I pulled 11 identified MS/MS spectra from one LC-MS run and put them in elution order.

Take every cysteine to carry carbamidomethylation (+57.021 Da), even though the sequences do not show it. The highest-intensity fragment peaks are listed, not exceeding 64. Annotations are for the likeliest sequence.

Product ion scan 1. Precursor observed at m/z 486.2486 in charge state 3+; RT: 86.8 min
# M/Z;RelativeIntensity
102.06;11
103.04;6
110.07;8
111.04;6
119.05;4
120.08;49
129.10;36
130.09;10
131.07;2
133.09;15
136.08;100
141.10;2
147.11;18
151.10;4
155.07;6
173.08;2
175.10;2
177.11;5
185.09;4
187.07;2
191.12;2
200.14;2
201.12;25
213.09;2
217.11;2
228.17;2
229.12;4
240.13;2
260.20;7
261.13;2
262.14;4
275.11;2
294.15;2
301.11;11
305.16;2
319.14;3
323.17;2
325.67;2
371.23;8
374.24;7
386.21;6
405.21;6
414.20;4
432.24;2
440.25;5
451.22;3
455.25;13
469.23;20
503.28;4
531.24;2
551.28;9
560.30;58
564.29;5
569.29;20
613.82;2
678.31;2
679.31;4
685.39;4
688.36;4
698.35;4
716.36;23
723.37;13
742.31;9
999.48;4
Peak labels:
- 102.06: a1
- 120.08: F immonium
- 129.10: y1-H2O
- 130.09: y1-NH3
- 136.08: Y immonium
- 147.11: y1
- 187.07: internal GE
- 201.12: internal TV
- 213.09: b2-H2O
- 228.17: internal VK
- 260.20: y2
- 301.11: internal GEN
- 374.24: y3
- 405.21: internal KEF
- 440.25: b4-H2O
- 503.28: y4
- 560.30: y5
- 564.29: y9 2+
- 569.29: b5-H2O
- 613.82: y10 2+
- 716.36: b6-H2O
- 723.37: y6
- 999.48: y8
Suggested sequence: ETVKEFYGENIK - very strong, 99%
Calculated monoisotopic mass: 1455.7246 Da | Mass error: -0.4 ppm | Order taken from the database: E1-T2, E5-F6

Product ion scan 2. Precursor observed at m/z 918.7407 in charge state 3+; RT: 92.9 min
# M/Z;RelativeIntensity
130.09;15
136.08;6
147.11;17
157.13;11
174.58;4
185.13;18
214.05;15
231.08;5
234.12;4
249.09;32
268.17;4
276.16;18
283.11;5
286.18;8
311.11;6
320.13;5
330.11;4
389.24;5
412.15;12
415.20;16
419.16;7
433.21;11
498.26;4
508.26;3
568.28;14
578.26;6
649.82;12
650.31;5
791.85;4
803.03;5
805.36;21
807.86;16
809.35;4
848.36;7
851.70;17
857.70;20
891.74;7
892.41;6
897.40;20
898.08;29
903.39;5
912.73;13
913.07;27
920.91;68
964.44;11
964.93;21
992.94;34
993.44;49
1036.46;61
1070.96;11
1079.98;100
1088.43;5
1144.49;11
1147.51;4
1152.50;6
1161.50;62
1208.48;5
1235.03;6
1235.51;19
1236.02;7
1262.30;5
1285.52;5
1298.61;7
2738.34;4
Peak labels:
- 130.09: y1-NH3
- 136.08: Y immonium
- 147.11: y1
- 157.13: a2
- 185.13: b2
- 231.08: internal TM(+15.99)-H2O
- 249.09: internal TM(+15.99)
- 268.17: b3-H2O
- 276.16: y2
- 283.11: internal M(+15.99)Y-CO
- 286.18: b3
- 311.11: internal M(+15.99)Y
- 320.13: internal ATM(+15.99)
- 389.24: y3
- 412.15: internal TM(+15.99)Y
- 415.20: b4-H2O
- 433.21: b4
- 498.26: y8 2+
- 578.26: b5-H2O
- 649.82: y11 2+
- 807.86: y15 2+
- 809.35: b8-H2O
- 912.73: precursor-H2O 3+
- 913.07: precursor-NH3 3+
- 920.91: y17 2+
- 964.44: y18 2+
- 992.94: y19 2+
- 993.44: b10-H2O
- 1036.46: y20 2+
- 1070.96: y21-H2O 2+
- 1079.98: y21 2+
- 1152.50: y22-H2O 2+
- 1161.50: y22 2+
- 1235.03: y23 2+
- 1298.61: y11
Suggested sequence: LATM(+15.99)YSSGSPEGGSDSSESRSEFLEK - very strong, 99%
Calculated monoisotopic mass: 2753.1974 Da | Mass error: +1.0 ppm | Order taken from the database: L1-A2, P10-E11, G12-D15, S16-E18, S19-F23

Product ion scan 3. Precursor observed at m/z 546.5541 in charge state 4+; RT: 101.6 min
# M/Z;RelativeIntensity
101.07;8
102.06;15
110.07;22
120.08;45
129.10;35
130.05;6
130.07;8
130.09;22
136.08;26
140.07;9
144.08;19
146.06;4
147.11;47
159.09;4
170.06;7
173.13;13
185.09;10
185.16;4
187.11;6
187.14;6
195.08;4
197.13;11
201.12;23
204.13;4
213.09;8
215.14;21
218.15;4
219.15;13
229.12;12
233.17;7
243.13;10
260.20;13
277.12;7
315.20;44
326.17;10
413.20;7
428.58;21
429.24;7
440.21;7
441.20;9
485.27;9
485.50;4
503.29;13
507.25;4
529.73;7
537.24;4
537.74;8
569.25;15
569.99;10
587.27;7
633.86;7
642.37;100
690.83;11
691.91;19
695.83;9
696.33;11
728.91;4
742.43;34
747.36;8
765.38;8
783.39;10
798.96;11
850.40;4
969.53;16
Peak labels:
- 101.07: a1
- 102.06: E immonium
- 110.07: H immonium
- 129.10: y1-H2O
- 130.09: y1-NH3
- 147.11: y1
- 187.14: internal IT-CO
- 197.13: internal VP
- 201.12: y2-NH3
- 213.09: b2-NH3
- 215.14: internal IT
- 218.15: y2
- 229.12: internal DL
- 243.13: internal LE
- 315.20: y3
- 428.58: y11 3+
- 440.21: b4-H2O
- 441.20: b4-NH3
- 569.25: b5-H2O
- 587.27: b5
- 633.86: b11 2+
- 642.37: y11 2+
- 691.91: y12 2+
- 742.43: y13 2+
- 783.39: b7-H2O
- 798.96: y14 2+
Suggested sequence: QTDLEITVPIRHSQHLPAK - strong, 90%
Calculated monoisotopic mass: 2182.1859 Da | Mass error: +0.7 ppm | Order taken from the database: Q1-E5, P9-R11, H12-L16

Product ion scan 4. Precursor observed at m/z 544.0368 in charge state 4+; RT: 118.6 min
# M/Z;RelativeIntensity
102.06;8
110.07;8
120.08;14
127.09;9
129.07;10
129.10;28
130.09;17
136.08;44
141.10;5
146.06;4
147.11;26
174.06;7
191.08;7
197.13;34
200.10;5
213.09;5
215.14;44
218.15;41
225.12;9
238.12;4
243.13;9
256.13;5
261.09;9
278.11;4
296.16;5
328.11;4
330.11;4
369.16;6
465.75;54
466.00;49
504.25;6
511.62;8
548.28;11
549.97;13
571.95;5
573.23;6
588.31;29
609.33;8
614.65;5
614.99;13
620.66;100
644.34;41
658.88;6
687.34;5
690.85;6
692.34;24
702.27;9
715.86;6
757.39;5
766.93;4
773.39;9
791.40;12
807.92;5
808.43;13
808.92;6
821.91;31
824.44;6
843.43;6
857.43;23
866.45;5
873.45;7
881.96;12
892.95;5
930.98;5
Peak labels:
- 102.06: a1
- 129.10: y1-H2O
- 130.09: y1-NH3
- 136.08: Y immonium
- 147.11: y1
- 213.09: internal PD
- 215.14: a2
- 218.15: y2
- 225.12: b2-H2O
- 243.13: b2
- 296.16: b3-H2O
- 328.11: internal PDD
- 465.75: y15 4+
- 466.00: y15 4+ 13C
- 511.62: y12 3+
- 549.97: y13 3+
- 571.95: b14 3+
- 588.31: y14 3+
- 620.66: y15 3+
- 644.34: y16 3+
- 766.93: y12 2+
- 824.44: y13 2+
- 857.43: b14 2+
- 873.45: y14-NH3 2+
- 881.96: y14 2+
Suggested sequence: EIAPDDYERINRQLIEAK - strong, 90%
Calculated monoisotopic mass: 2172.1175 Da | Mass error: +0.3 ppm | Order taken from the database: E1-I2, Y7-L14, I15-E16

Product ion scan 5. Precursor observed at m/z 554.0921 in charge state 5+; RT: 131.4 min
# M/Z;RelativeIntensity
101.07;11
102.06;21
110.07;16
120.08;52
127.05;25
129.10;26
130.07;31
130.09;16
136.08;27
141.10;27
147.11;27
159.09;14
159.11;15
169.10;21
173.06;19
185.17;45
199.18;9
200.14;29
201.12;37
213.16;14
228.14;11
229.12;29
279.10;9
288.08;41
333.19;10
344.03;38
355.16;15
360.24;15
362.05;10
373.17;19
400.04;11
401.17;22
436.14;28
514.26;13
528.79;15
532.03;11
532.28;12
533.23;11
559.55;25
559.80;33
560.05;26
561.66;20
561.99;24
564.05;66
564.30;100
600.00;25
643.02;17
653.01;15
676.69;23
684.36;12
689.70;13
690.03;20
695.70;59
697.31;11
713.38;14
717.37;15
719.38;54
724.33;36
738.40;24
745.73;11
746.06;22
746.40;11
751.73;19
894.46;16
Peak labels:
- 101.07: Q immonium
- 102.06: E immonium
- 110.07: H immonium
- 129.10: y1-H2O
- 130.09: y1-NH3
- 136.08: Y immonium
- 147.11: y1
- 159.09: y4 3+
- 173.06: b2
- 288.08: b3
- 360.24: y3
- 373.17: a4
- 401.17: b4
- 514.26: b5
- 561.66: y13 3+
- 561.99: y13 3+ 13C
- 600.00: y14 3+
- 643.02: y15 3+
- 676.69: y16 3+
- 695.70: y17 3+
- 719.38: y18 3+
- 751.73: y19 3+
Suggested sequence: GDDLLPAGTEDYIHIRIQQRN(+0.98)GRK - strong, 95%
Calculated monoisotopic mass: 2765.4209 Da | Mass error: +1.2 ppm | Order taken from the database: G1-D2, Y12-R20, G22-R23

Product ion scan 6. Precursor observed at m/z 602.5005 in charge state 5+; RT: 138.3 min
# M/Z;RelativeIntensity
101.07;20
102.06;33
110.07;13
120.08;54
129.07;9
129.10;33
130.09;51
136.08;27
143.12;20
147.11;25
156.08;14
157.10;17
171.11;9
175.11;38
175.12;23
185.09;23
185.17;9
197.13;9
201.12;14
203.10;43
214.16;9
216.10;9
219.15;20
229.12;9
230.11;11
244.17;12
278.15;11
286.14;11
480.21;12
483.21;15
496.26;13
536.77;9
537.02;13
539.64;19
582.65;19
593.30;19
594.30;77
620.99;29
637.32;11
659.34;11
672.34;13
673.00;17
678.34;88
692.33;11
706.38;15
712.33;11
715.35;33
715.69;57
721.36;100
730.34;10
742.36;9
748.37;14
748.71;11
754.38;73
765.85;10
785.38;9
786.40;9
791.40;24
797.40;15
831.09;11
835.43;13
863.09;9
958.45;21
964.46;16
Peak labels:
- 101.07: Q immonium
- 102.06: E immonium
- 120.08: F immonium
- 175.11: a2
- 175.12: y1
- 185.09: b2-H2O
- 203.10: b2
- 286.14: b3-H2O
- 539.64: y13 3+
- 582.65: y14 3+
- 620.99: y15 3+
- 659.34: y16 3+
- 678.34: y17 3+
- 721.36: y18 3+
- 730.34: b7-H2O
- 754.38: y19 3+
- 958.45: b9-H2O
Suggested sequence: TTTTNTQVEGDDEAAFLERLARREER - strong, 90%
Calculated monoisotopic mass: 3007.4595 Da | Mass error: +2.2 ppm | Order taken from the database: T3-Q7, A14-E25

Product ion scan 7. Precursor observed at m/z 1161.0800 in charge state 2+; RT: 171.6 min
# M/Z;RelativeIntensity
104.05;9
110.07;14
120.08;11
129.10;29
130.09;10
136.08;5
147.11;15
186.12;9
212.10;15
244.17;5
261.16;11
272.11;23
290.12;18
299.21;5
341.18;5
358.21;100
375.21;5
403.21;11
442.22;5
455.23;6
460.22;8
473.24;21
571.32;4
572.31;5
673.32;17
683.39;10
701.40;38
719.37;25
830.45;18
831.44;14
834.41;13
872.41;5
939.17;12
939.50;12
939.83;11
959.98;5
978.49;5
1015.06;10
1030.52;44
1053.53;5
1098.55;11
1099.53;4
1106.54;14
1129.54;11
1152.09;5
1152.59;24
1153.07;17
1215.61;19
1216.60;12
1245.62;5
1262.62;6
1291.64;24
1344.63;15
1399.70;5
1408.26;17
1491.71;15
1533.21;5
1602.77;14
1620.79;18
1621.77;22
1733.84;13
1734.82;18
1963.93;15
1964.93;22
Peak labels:
- 104.05: M immonium
- 120.08: F immonium
- 129.10: y1-H2O
- 130.09: y1-NH3
- 147.11: y1
- 186.12: internal GK
- 212.10: internal PN
- 261.16: y2
- 272.11: b3-H2O
- 290.12: b3
- 299.21: internal LGK
- 341.18: y3-NH3
- 358.21: y3
- 375.21: a4
- 403.21: b4
- 442.22: b5-H2O
- 455.23: y4-H2O
- 460.22: b5
- 473.24: y4
- 572.31: y5
- 673.32: internal PVDFVD
- 683.39: b7-H2O
- 701.40: b7
- 719.37: y6
- 830.45: b8
- 834.41: y7
- 959.98: y17 2+
- 1030.52: y9
- 1106.54: b10
- 1152.09: precursor-H2O 2+
- 1215.61: y11
- 1291.64: b12
- 1344.63: y12
- 1491.71: y13
- 1602.77: b15
- 1733.84: y15
- 1963.93: b18
- 1964.93: b18 13C
Suggested sequence: GTMLGKIEFEGQPVDFVDPNK - very strong, 99%
Calculated monoisotopic mass: 2320.1409 Da | Mass error: +1.9 ppm | Order taken from the database: G1-M3, G11-Q12, P13-V14

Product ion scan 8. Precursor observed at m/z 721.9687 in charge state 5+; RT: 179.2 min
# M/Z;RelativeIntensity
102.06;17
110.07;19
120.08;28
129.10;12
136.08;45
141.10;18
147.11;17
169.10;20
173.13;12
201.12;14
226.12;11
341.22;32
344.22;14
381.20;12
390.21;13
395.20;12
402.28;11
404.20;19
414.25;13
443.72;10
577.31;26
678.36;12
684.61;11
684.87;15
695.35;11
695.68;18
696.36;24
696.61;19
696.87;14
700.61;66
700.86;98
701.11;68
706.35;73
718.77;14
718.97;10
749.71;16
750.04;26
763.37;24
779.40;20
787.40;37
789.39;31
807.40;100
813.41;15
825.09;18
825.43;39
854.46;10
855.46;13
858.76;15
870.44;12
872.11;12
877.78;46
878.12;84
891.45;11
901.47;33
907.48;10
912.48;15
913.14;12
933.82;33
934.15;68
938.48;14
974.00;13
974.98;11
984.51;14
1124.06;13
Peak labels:
- 102.06: E immonium
- 110.07: H immonium
- 120.08: F immonium
- 129.10: y1-H2O
- 136.08: Y immonium
- 141.10: internal PA-CO
- 147.11: y1
- 169.10: internal PA
- 226.12: internal PAG
- 344.22: y5 2+
- 395.20: b7-H2O 2+
- 402.28: y3
- 404.20: b7 2+
- 414.25: b4
- 443.72: b8-H2O 2+
- 577.31: b5
- 678.36: a6
- 695.35: y17 3+
- 695.68: y17 3+ 13C
- 706.35: b6
- 749.71: y18 3+
- 750.04: y18 3+ 13C
- 779.40: a7
- 787.40: y19 3+
- 789.39: b7-H2O
- 807.40: b7
- 813.41: y13 2+
- 825.09: y20 3+
- 825.43: y20 3+ 13C
- 858.76: y21 3+
- 877.78: y22 3+
- 878.12: y22 3+ 13C
- 901.47: y23 3+
- 933.82: y24 3+
- 934.15: y24 3+ 13C
- 938.48: y15 2+
- 974.00: y16 2+
- 1124.06: y18 2+
Suggested sequence: SRGIYETPAGTILYHAHLDIEAFTM(+15.99)DREVRK - very strong, 99%
Calculated monoisotopic mass: 3604.8097 Da | Mass error: -0.7 ppm | Order taken from the database: S1-I4, H17-L18, D19-D26, R27-E28, V29-R30

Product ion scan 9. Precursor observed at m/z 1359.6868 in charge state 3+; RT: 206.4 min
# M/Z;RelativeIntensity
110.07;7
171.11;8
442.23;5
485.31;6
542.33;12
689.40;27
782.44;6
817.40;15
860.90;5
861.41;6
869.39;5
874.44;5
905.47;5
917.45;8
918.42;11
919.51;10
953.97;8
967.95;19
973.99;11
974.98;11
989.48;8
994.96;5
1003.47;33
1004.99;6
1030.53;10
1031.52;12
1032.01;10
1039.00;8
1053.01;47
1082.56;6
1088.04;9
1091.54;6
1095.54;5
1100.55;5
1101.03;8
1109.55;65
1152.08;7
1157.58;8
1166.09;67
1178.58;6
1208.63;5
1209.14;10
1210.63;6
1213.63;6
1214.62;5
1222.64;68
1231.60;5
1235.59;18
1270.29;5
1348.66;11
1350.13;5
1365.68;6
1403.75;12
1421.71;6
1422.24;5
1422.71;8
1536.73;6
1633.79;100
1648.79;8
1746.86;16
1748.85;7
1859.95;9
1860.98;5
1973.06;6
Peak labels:
- 110.07: H immonium
- 171.11: b2
- 442.23: b5
- 485.31: y4
- 542.33: y5
- 689.40: y6
- 782.44: b8
- 817.40: y16 2+
- 905.47: y8
- 919.51: b9
- 967.95: b18 2+
- 994.96: b19-NH3 2+
- 1003.47: b19 2+
- 1053.01: b20 2+
- 1082.56: b10
- 1091.54: y10
- 1100.55: b21-H2O 2+
- 1101.03: b21-NH3 2+
- 1109.55: b21 2+
- 1157.58: b22-NH3 2+
- 1166.09: b22 2+
- 1178.58: y11
- 1210.63: b11
- 1213.63: b23-H2O 2+
- 1222.64: b23 2+
- 1235.59: y12
- 1348.66: y13
- 1422.71: b13-NH3
- 1536.73: y15
- 1633.79: y16
- 1746.86: y17
- 1859.95: y18
- 1973.06: y19
Suggested sequence: VAVN(+0.98)GVQLHYQQTGEGDHAVLLLPGMLGSGETDFGPQLK - very strong, 98%
Calculated monoisotopic mass: 4076.0313 Da | Mass error: +1.8 ppm | Order taken from the database: V1-A2, V3-G5, V6-L8, Q12-H18, G25-M26, G30-E31, T32-D33, P36-K39

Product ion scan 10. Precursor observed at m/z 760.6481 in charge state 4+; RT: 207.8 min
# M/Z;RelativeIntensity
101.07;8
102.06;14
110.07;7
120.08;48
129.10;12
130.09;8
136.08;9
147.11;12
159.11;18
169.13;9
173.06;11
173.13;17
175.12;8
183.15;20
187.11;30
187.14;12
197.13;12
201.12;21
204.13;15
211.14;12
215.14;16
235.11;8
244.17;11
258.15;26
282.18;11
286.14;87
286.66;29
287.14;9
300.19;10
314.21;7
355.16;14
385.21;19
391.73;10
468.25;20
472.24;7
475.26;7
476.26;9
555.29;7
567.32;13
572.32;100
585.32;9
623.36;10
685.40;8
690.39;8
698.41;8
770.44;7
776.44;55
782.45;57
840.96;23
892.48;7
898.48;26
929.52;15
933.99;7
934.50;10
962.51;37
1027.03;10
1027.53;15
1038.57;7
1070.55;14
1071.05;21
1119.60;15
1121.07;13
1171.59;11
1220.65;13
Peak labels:
- 101.07: Q immonium
- 102.06: E immonium
- 120.08: F immonium
- 159.11: internal VS-CO
- 173.06: b2
- 173.13: internal SL-CO
- 175.12: y1
- 183.15: internal PL-CO
- 187.11: internal VS
- 187.14: internal LT-CO
- 197.13: internal LT-H2O
- 201.12: internal SL
- 211.14: internal PL
- 215.14: internal LT
- 258.15: a3
- 282.18: internal LVS-H2O
- 286.14: b3
- 286.66: y5 2+
- 300.19: internal LVS
- 314.21: internal SLL
- 355.16: internal EPQ
- 385.21: b4
- 391.73: y7 2+
- 472.24: b5
- 475.26: y4
- 555.29: y5-NH3
- 567.32: b6-H2O
- 572.32: y5
- 585.32: b6
- 623.36: internal PQRLQ
- 685.40: y6
- 698.41: b7
- 770.44: internal PQRLQF
- 776.44: y13 2+
- 782.45: y7
- 840.96: y14 2+
- 898.48: y15 2+
- 929.52: y8
- 933.99: y16 2+
- 934.50: y16 2+ 13C
- 962.51: y17 2+
- 1027.03: y18 2+
- 1027.53: y18 2+ 13C
- 1070.55: y19 2+
- 1071.05: y19 2+ 13C
- 1121.07: y20 2+
- 1171.59: y21 2+
Suggested sequence: DGLVSLLTTSEGADEPQRLQFPLPTAQR - very strong, 99%
Calculated monoisotopic mass: 3038.5673 Da | Mass error: -1.3 ppm | Order taken from the database: D1-G2, P16-Q20, T25-Q27

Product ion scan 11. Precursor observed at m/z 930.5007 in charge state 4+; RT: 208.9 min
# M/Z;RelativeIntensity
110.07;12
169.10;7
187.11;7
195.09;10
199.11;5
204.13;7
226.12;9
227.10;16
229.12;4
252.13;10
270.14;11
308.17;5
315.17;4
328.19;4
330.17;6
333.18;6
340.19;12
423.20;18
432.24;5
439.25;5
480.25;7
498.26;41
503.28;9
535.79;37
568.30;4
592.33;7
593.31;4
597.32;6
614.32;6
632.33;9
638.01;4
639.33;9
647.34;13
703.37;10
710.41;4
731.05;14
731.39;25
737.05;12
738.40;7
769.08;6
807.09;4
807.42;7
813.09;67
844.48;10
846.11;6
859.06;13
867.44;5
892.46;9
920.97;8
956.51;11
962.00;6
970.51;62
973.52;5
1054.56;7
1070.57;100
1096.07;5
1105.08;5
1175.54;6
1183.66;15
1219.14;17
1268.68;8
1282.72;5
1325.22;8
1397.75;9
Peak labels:
- 110.07: H immonium
- 169.10: internal PA
- 187.11: y2-NH3
- 195.09: b2
- 199.11: internal PE-CO
- 204.13: y2
- 227.10: internal PE
- 229.12: internal LN(+0.98)
- 252.13: internal PAT-H2O
- 270.14: internal PAT
- 308.17: b3
- 315.17: y3-H2O
- 328.19: internal IDV
- 330.17: internal TID
- 333.18: y3
- 340.19: internal LPE
- 423.20: b4
- 432.24: y4
- 439.25: internal VLPE
- 498.26: internal PATID
- 503.28: y5
- 535.79: y10 2+
- 568.30: internal PEIVE
- 592.33: y11 2+
- 593.31: b6
- 597.32: internal PATIDV
- 614.32: b18 3+
- 632.33: y6
- 639.33: internal PEIVEA
- 647.34: b19 3+
- 703.37: b21 3+
- 731.39: y7
- 737.05: b22 3+
- 813.09: b24 3+
- 844.48: y8
- 846.11: b25 3+
- 892.46: b17 2+
- 920.97: b18 2+
- 962.00: b19-NH3 2+
- 970.51: b19 2+
- 973.52: y9
- 1054.56: b21 2+
- 1070.57: y10
- 1096.07: b22-H2O 2+
- 1105.08: b22 2+
- 1183.66: y11
- 1219.14: b24 2+
- 1268.68: b25 2+
- 1282.72: y12
- 1325.22: b26 2+
- 1397.75: y13
Suggested sequence: HGLN(+0.98)GILVSNHGARQLDGVPATIDVLPEIVEAVEGK - very strong, 98%
Calculated monoisotopic mass: 3717.9690 Da | Mass error: +1.3 ppm | Order taken from the database: H1-G2, G5-I6, L7-D17, P20-A21, G35-K36

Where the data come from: Taxon: Homo sapiens. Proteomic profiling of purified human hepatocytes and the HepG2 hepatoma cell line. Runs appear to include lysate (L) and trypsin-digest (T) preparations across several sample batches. Conditions of this sample: method: Q Exactive, LC-MS/MS. Proteolysis was carried out with trypsin. Fragmentation method: HCD.